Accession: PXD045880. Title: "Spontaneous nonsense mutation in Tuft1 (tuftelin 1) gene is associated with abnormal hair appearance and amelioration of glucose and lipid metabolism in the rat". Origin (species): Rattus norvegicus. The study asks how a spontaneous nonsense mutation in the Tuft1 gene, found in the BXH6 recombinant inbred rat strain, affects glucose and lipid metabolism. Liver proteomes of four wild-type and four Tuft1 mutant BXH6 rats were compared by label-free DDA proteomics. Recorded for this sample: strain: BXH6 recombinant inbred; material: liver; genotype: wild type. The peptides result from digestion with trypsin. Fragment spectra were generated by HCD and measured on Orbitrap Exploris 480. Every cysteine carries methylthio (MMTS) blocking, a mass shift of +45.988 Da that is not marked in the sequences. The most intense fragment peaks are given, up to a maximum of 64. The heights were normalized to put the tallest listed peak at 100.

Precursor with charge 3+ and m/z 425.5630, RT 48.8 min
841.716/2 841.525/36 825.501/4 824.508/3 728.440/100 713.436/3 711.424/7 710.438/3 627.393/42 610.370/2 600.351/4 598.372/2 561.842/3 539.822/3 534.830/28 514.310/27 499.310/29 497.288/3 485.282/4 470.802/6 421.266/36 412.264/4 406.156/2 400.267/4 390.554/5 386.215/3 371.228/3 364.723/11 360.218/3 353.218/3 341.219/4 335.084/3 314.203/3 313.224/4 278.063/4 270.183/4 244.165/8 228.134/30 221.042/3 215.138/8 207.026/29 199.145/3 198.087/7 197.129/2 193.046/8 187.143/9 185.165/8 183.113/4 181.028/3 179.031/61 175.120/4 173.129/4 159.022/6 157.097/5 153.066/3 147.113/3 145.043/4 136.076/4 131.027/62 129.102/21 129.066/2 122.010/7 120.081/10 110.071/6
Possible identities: {"GCAGVITLNRPK": "99%"}
PTMs: only the fixed ones
Calculated monoisotopic mass: 1273.6635 Da
Precursor error: +2.9 ppm
Matched intensity: 74%
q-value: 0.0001
Peak labels:
  728.440 y6
  179.031 a2
  627.393 y5
  841.525 y7
  421.266 y7^2
  228.134 internal-LN
  207.026 b2
  499.310 y9^2
  534.830 y10^2
  514.310 y4
  129.102 y1-H2O
  364.723 y6^2
  187.143 internal-IT-CO
  215.138 internal-IT
  244.165 y2
  193.046 internal-CA-CO
  470.802 y8^2
  157.097 internal-GV
  270.183 internal-GVI
  485.282 internal-TLNR
  400.267 y3
  412.264 y7-H2O^2
  341.219 internal-AGVI
  278.063 b3
  314.203 y5^2
  221.042 internal-CA
  371.228 internal-GVIT
  335.084 b4
  497.288 y4-NH3
  147.113 y1
  129.066 internal-AG
  610.370 y5-NH3
  197.129 internal-IT-H2O